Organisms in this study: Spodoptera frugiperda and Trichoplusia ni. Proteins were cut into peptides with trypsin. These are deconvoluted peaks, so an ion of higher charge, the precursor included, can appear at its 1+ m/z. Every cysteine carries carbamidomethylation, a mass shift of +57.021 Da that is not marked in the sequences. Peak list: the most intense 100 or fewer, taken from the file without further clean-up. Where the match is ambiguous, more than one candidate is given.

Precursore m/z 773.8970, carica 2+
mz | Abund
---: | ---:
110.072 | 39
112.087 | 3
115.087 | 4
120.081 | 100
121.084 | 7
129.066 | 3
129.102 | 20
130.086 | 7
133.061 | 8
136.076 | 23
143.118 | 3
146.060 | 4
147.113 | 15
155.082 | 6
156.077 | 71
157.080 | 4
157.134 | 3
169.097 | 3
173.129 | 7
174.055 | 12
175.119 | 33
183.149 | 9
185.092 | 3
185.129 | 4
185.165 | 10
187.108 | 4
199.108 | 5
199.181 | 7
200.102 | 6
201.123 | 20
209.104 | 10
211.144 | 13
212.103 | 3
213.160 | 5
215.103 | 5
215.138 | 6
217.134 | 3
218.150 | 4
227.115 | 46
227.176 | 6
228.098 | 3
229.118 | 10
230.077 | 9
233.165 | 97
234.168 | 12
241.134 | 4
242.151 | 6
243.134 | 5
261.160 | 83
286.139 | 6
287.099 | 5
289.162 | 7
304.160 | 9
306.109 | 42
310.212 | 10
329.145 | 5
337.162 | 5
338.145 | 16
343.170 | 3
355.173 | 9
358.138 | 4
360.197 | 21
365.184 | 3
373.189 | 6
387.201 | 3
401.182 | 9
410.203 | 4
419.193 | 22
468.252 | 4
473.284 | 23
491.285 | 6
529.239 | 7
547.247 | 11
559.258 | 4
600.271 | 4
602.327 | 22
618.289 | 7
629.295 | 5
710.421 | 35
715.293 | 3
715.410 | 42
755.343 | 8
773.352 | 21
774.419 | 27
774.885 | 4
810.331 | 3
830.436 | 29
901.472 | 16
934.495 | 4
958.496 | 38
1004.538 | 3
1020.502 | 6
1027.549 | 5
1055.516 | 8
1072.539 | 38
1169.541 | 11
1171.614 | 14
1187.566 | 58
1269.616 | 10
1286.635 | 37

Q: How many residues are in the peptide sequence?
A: Peptide length = 14 residues.

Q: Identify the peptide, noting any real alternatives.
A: FLVDNGADIEIANR - 0.99

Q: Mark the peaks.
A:
y1	175.119
y2	289.162
y3	360.197
y4	473.284
y5	602.327
y6	715.410
y7	830.436
y8	901.472
y9	958.496
y10	1072.539
y11	1187.566
y12	1286.635
b2	261.160
y3-NH3	343.170
y10-NH3	1055.516
y12-NH3	1269.616
b6-NH3	629.295
a2	233.165
internal GA	129.066
internal IA-CO	157.134
internal IA	185.129
internal LV-CO	185.165
internal VD-CO	187.108
internal DI-CO	201.123
internal LV	213.160
internal VD	215.103
internal IE-CO	215.138
internal DI	229.118
internal DN	230.077
internal IE	243.134
internal DNG	287.099
internal VDN	329.145
internal DNGA	358.138
immonium R-NH3	112.087
immonium F	120.081
immonium F M+1	121.084
a2 M+1	234.168

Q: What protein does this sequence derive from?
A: Protein fem-1 homolog CG6966 isoform X1 (LOC118273899, A0A2H1WC81, Spodoptera frugiperda), residues 154 to 167.

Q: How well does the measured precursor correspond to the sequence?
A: The expected m/z is 773.8966, making the error +0.5 ppm.

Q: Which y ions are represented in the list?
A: y1, y2, y3, y4, y5, y6, y7, y8, y9, y10, y11 and y12.

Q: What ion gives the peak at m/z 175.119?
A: The peak at m/z 175.119 belongs to y1, i.e. the last residue (R), charge 1+.